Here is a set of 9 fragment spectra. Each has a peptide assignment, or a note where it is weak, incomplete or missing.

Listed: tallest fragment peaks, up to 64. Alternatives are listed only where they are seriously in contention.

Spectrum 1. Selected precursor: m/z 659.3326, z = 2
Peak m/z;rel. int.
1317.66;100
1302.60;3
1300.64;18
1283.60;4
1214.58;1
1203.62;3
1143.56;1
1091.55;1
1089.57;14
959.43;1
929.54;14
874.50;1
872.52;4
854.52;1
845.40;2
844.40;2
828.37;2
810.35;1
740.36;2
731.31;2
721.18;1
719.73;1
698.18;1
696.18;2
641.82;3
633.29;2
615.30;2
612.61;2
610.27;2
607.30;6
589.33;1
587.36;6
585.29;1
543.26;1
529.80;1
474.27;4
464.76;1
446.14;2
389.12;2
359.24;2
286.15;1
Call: NNC[+57.0215]GK[+86.0368]ALDIAR, probability 85%
Calculated mass: 1316.6507 Da | Share of listed intensity explained: 71% | Cleavages seen: 8 of 10 | From protein: Glutaryl-CoA dehydrogenase, mitochondrial (Gcdh, Q60759) | Residues: 373-383 | Precursor neutral mass: 1316.651 Da
Fragment assignments:
  1317.66 prec+
  1089.57 y9+
  929.54 y8+
  587.36 y5+
  872.52 y7+
  474.27 y4+
  1203.62 y10+
  844.40 b7+
  731.31 b6+
  446.14 b4+
  359.24 y3+
  389.12 b3+
  959.43 b8+
  1143.56 b10+
  854.52 y7-H2O+

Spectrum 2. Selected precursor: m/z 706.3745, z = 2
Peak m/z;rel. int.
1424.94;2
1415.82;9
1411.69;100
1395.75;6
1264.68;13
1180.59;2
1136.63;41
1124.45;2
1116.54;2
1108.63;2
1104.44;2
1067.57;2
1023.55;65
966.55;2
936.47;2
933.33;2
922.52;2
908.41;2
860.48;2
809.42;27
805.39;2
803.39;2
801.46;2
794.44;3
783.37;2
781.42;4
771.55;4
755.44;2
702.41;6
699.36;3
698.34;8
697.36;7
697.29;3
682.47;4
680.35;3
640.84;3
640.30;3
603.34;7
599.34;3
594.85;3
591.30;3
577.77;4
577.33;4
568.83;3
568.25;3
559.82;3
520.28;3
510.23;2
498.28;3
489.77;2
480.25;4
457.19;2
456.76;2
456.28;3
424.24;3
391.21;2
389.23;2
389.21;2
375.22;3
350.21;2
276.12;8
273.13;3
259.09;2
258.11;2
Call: ATHLESGLK[+86.0368]LQE, probability 40%
Precursor neutral mass: 1410.734 Da
Fragment assignments:
  1023.55 b9+
  1136.63 b10+
  809.42 b8+
  1264.68 b11+
  276.12 y2+
  697.36 prec-H2O++
  603.34 y4+
  781.42 a8+
  559.82 b10-H2O++
  259.09 y2-NH3+
  755.44 y6-H2O+
  389.21 y3+
  258.11 y2-H2O+
  860.48 y7+

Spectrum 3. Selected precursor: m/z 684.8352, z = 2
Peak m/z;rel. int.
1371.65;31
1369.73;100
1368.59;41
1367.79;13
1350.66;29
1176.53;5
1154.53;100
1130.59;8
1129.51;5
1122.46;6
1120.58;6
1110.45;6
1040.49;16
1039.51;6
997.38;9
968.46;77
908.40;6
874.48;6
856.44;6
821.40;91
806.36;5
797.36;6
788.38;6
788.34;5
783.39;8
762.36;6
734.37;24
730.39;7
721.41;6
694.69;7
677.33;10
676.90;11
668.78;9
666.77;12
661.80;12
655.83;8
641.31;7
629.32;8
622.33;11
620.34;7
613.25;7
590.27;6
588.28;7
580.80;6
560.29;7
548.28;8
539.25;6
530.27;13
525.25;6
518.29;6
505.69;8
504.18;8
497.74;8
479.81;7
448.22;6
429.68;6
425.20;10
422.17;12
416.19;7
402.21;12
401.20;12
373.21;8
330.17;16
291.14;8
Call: TLDAFSSEK[+86.0368]ER, probability 90%
Calculated mass: 1367.6569 Da | Share of listed intensity explained: 40% | Cleavages seen: 6 of 10 | From protein: Serine/threonine-protein phosphatase CPPED1 (Cpped1, Q8BFS6) | Residues: 17-27 | Precursor neutral mass: 1367.656 Da
Fragment assignments:
  1154.53 y9+
  821.40 y6+
  968.46 y7+
  734.37 y5+
  330.17 b3+
  530.27 b5-H2O+
  401.20 b4+
  629.32 y4-H2O+
  548.28 b5+
  373.21 a4+
  1039.51 y8+
  518.29 y3+
  1176.53 b10-H2O+

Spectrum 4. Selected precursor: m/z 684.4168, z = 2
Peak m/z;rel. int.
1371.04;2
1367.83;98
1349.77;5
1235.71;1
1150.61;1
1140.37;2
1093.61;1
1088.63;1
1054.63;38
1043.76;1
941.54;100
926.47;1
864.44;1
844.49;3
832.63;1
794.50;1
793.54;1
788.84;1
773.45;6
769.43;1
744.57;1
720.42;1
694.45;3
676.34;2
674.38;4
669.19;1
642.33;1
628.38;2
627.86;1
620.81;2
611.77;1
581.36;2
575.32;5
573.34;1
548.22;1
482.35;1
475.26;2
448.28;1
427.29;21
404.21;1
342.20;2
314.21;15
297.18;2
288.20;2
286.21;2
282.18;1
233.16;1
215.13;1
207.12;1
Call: LK[+72.0211]LPAVVTADLR, probability 75%
Precursor neutral mass: 1366.819 Da
Fragment assignments:
  941.54 y9+
  1367.83 prec+
  1054.63 y10+
  427.29 b3+
  314.21 b2+
  773.45 y7+
  575.32 y5+
  674.38 y6+
  844.49 y8+
  694.45 b6+
  297.18 b2-NH3+
  288.20 y2+
  286.21 a2+
  282.18 int. LPA

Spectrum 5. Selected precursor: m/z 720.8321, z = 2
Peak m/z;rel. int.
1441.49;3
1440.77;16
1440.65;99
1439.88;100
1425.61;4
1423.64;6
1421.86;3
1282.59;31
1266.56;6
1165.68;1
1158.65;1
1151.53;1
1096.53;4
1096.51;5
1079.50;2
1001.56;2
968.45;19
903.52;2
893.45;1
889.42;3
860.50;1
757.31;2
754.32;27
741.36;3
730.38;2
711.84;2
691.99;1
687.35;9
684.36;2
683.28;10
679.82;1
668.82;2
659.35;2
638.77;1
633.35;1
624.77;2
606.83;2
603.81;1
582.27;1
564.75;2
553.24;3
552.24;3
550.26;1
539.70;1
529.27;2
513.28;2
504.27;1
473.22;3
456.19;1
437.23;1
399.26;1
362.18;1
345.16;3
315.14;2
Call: SAWQK[+86.0368]AMDFDR, probability 90%
Calculated mass: 1439.6503 Da | Share of listed intensity explained: 57% | Cleavages seen: 8 of 10 | From protein: Laminin subunit beta-1 (Lamb1, P02469) | Residues: 1439-1449 | Precursor neutral mass: 1439.650 Da
Fragment assignments:
  1440.65 prec+
  1282.59 y9+
  754.32 y6+
  968.45 y7+
  683.28 y5+
  687.35 b5+
  1266.56 b10+
  1096.51 y8+
  889.42 b7+
  473.22 b4+
  741.36 b6-NH3+
  345.16 b3+
  552.24 y4+
  659.35 a5+
  1079.50 y8-NH3+
  668.82 y10-NH3++
  711.84 prec-H2O++
  624.77 b10-H2O++
  1151.53 b9+
  456.19 b4-NH3+

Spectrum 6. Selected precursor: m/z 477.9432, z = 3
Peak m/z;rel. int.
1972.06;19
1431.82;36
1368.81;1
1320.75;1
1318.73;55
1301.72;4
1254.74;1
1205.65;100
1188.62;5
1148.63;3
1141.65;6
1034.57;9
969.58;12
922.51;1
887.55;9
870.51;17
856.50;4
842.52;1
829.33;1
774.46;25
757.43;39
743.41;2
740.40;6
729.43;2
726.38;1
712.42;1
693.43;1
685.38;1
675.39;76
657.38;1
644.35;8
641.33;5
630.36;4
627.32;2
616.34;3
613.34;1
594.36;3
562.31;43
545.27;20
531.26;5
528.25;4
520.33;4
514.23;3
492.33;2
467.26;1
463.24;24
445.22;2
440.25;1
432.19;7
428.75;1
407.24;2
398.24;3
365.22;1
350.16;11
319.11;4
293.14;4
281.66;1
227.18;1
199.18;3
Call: LLGNM[+15.9949]IVIVLGHH, probability 99%
Calculated mass: 1430.8068 Da | Share of listed intensity explained: 88% | Cleavages seen: 11 of 12 | Precursor neutral mass: 1430.808 Da
Fragment assignments:
  1205.65 y11+
  675.39 y6+
  1318.73 y12+
  562.31 y5+
  757.43 b7+
  1431.82 prec+
  774.46 y7+
  463.24 y4+
  545.27 b5+
  870.51 b8+
  969.58 b9+
  350.16 y3+
  1034.57 y9+
  887.55 y8+
  432.19 int. LGNM[+15.9949]
  1141.65 y11-CH4SO+
  740.40 b7-NH3+
  641.33 b6-NH3+
  1188.62 y11-NH3+
  630.36 b12-NH3++
  319.11 int. GNM[+15.9949]
  528.25 b5-NH3+
  293.14 y2+
  199.18 a2+
  594.36 b6-CH4SO+
  398.24 b4+
  1148.63 y10+
  729.43 a7+
  407.24 int. VLGH
  440.25 y12+++
  842.52 a8+
  693.43 b7-CH4SO+
  227.18 b2+
  281.66 y5++
  1254.74 y12-CH4SO+

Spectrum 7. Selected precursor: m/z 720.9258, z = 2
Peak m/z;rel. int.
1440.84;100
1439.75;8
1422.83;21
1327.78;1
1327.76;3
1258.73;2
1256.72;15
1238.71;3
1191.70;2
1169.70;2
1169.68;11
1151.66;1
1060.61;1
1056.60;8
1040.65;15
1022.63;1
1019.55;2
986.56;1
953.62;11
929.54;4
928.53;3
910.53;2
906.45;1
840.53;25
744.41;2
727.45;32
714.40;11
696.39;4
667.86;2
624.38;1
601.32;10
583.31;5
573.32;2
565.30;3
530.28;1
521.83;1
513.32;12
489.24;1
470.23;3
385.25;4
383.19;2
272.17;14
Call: LASESLIK[+86.0368]QIPR, probability 90%
Calculated mass: 1439.8348 Da | Share of listed intensity explained: 84% | Cleavages seen: 9 of 11 | From protein: Large ribosomal subunit protein uL1 (Rpl10a, P53026) | Residues: 111-122 | Precursor neutral mass: 1439.837 Da
Fragment assignments:
  1440.84 prec+
  727.45 y5+
  840.53 y6+
  1256.72 y10+
  1040.65 y8+
  272.17 y2+
  513.32 y4+
  953.62 y7+
  714.40 b7+
  1169.68 b10+
  601.32 b6+
  1056.60 b9+
  583.31 b6-H2O+
  385.25 y3+
  696.39 b7-H2O+
  928.53 b8+
  1238.71 y10-H2O+
  470.23 b5-H2O+
  1327.76 y11+
  383.19 b4-H2O+
  573.32 a6+
  910.53 b8-H2O+
  1151.66 b10-H2O+
  1022.63 y8-H2O+

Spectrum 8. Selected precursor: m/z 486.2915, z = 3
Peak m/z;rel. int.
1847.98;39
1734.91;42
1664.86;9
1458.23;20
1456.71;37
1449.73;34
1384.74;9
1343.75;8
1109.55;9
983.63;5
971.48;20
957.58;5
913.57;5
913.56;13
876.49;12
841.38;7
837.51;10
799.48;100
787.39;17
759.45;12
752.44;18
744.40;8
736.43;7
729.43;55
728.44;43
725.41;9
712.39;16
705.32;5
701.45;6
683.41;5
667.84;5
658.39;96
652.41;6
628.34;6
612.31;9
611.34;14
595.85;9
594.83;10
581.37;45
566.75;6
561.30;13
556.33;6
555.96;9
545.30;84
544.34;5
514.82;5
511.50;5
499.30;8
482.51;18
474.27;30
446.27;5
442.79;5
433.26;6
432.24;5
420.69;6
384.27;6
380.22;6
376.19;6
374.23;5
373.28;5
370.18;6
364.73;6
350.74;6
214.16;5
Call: LRPK[+86.0368]FALAQAQK, probability 90%
Calculated mass: 1455.8562 Da | Share of listed intensity explained: 46% | Cleavages seen: 5 of 11 | Precursor neutral mass: 1455.853 Da
Fragment assignments:
  799.48 b6+
  658.39 y6+
  545.30 y5+
  729.43 y7+
  581.37 b4+
  728.44 b5+
  474.27 y4+
  712.39 y7-NH3+
  876.49 y8+
  364.73 b5++

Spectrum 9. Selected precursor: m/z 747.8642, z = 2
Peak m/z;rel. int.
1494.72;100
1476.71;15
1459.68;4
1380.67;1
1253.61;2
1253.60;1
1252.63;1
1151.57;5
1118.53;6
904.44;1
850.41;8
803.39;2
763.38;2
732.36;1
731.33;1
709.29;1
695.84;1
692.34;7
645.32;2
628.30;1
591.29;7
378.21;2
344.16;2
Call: NQTSK[+86.0368]SATGPFDR, probability 90%
Calculated mass: 1493.7110 Da | Share of listed intensity explained: 81% | Cleavages seen: 7 of 12 | From protein: Tropomodulin-3 (Tmod3, Q9JHJ0) | Residues: 54-66 | Precursor neutral mass: 1493.714 Da
Fragment assignments:
  1494.72 prec+
  850.41 y8+
  591.29 y5+
  692.34 y6+
  1151.57 y10+
  645.32 b5+
  763.38 y7+
  344.16 b3+
  803.39 b7+
  1252.63 y11+
  904.44 b8+
  732.36 b6+
  628.30 b5-NH3+
  1380.67 y12+

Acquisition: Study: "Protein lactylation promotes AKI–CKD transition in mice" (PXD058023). Sample species: Mus musculus. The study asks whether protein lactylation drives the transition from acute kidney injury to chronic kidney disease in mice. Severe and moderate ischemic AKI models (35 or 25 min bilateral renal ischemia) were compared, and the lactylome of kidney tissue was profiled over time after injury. The protease used was trypsin. Instrument = timsTOF Pro. Charge deconvolution was applied to those fragments whose charge was readable.